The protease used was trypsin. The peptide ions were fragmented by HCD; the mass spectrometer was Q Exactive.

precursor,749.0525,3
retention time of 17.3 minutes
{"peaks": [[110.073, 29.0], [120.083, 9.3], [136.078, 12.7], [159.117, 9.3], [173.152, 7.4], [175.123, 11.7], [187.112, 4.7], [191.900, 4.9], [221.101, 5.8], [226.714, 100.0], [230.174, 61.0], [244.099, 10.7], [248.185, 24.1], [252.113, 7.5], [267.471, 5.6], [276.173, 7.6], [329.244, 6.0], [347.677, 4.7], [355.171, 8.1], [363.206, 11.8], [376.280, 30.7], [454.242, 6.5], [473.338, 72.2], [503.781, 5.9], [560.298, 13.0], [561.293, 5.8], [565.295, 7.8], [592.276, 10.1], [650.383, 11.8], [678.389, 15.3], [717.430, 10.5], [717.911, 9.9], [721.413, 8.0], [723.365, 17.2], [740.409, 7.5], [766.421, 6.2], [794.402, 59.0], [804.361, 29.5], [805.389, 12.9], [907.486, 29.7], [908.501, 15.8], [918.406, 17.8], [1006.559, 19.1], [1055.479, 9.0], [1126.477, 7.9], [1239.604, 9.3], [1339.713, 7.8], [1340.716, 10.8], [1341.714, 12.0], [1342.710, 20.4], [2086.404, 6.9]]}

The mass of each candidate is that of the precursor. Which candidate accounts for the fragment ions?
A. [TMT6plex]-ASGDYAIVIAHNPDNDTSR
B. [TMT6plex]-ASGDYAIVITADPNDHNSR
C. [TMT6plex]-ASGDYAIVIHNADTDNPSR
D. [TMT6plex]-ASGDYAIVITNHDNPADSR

[TMT6plex]-ASGDYAIVIAHNPDNDTSR, option A. b and y ions matched to peaks: 12 for A, 8 for B, 10 for C and 8 for D.

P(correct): 99%
Identified fragments: {"y1": 175.123, "y3": 363.206, "y5": 592.276, "y7": 804.361, "y8": 918.406, "y9": 1055.479, "y11": 1239.604, "b4": 560.298, "b5": 723.365, "b6": 794.402, "b7": 907.486, "b8": 1006.559, "immonium H": 110.073, "immonium Y": 136.078, "tag ion": 230.174, "b4 iso1": 561.293, "b7 iso1": 908.501}